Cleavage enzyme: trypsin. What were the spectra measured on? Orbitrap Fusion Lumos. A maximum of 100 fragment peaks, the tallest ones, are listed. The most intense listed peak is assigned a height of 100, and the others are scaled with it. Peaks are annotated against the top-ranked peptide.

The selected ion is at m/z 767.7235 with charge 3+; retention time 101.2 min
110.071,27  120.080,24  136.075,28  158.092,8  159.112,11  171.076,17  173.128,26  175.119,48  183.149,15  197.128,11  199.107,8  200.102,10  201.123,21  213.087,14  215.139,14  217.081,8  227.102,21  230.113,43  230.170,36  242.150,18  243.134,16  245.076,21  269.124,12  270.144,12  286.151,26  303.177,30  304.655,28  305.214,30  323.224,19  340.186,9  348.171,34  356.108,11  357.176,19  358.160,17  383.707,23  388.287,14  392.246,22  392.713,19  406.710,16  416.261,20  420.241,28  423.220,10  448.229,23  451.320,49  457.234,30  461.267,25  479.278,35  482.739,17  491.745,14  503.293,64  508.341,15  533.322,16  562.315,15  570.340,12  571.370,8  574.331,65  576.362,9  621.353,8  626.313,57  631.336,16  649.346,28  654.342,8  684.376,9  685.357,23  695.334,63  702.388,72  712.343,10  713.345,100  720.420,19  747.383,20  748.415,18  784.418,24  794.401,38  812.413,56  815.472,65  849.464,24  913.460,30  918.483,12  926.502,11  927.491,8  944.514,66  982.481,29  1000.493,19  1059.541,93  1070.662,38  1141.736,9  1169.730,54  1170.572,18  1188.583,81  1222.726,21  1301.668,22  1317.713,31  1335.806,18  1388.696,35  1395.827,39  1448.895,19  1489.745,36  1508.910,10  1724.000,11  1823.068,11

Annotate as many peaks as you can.
y1 175.119; y2 303.177; y3 416.261; y4 503.293; y5 574.331; y6 702.388; y7 815.472; y8 944.514; y9 1059.541; y10 1188.583; y11 1301.668; y12 1388.696; y13 1489.745; b1 392.246; b2 479.278; b3 626.313; b4 713.345; b5 812.413; b6 913.460; b7 1000.493; y1-NH3 158.092; y2-NH3 286.151; y6-H2O 684.376; y6-NH3 685.357; y8-H2O 926.502; y8-NH3 927.491; y10-H2O 1170.572; b2-H2O 461.267; b3-CH4SO 562.315; b4-CH4SO 649.346; b4-H2O 695.334; b5-CH4SO 748.415; b5-H2O 794.401; b6-CH4SO 849.464; b7-H2O 982.481; a5 784.418; internal VT-CO 173.128; internal QA 200.102; internal VT 201.123; internal LE-CO 215.139; internal ED-CO 217.081; internal LQ 242.150; internal LE 243.134; internal ED 245.076; internal LED 358.160; intact tag 305.214

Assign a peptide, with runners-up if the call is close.
(+304.21)-SSM(+15.99)SVTSLEDELQASIQR
Reliability: very high
Runners-up: -

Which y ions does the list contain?
y1, y2, y3, y4, y5, y6, y7, y8, y9, y10, y11, y12 and y13.